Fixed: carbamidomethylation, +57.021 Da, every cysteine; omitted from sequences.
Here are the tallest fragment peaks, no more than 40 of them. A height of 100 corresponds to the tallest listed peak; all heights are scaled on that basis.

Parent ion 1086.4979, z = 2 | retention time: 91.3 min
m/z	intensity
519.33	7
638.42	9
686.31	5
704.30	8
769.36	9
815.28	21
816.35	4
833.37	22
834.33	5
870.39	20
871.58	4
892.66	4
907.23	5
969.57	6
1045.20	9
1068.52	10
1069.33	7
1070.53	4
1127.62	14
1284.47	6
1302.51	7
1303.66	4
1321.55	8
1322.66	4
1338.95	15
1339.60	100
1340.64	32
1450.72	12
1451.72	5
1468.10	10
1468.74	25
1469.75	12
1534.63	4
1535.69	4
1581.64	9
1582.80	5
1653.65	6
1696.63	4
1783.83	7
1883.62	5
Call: TGMVSDIEPDGTVTMLDDNR[+6.0201] (confidence 0.99)
Mass error: -0.2 ppm; Backbone bonds with an ion: 10 of 19; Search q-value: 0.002; Source protein: Ubiquitin-activating enzyme E1 1 (UBA1, P22515); Protein positions: 183-202; Species: Saccharomyces cerevisiae; Measured neutral mass: 2170.981 Da
Fragment assignments: y5 = 638.42 | y6 = 769.36 | y7 = 870.39 | y8 = 969.57 | y10 = 1127.62 | y12 = 1339.60 | y13 = 1468.74 | y14 = 1581.64 | y15 = 1696.63 | y16 = 1783.83 | y16++ = 892.66 | b7 = 704.30 | b8 = 833.37 | b10 = 1045.20 | b13 = 1302.51 | b15 = 1534.63 | y12-H2O = 1321.55 | y13-H2O = 1450.72 | b7-H2O = 686.31 | b8-H2O = 815.28 | b13-H2O = 1284.47 | b8-H2O isotope = 816.35 | b8 isotope = 834.33 | y7 isotope = 871.58 | b13 isotope = 1303.66 | y12 isotope = 1340.64 | y13 isotope = 1469.75 | b15 isotope = 1535.69 | y14 isotope = 1582.80

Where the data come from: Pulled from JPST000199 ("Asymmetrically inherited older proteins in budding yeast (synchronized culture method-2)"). The sample derives from Saccharomyces cerevisiae. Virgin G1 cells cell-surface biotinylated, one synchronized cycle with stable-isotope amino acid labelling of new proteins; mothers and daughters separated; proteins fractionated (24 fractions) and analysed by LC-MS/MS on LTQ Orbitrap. Recorded for this sample: run type: fraction series; material: mother cells; time: one synchronized cell cycle from virgin G1 cells; fraction: 1. The digest was prepared with trypsin. Recorded on LTQ Orbitrap. Expect fragment mass errors of up to 0.5 m/z.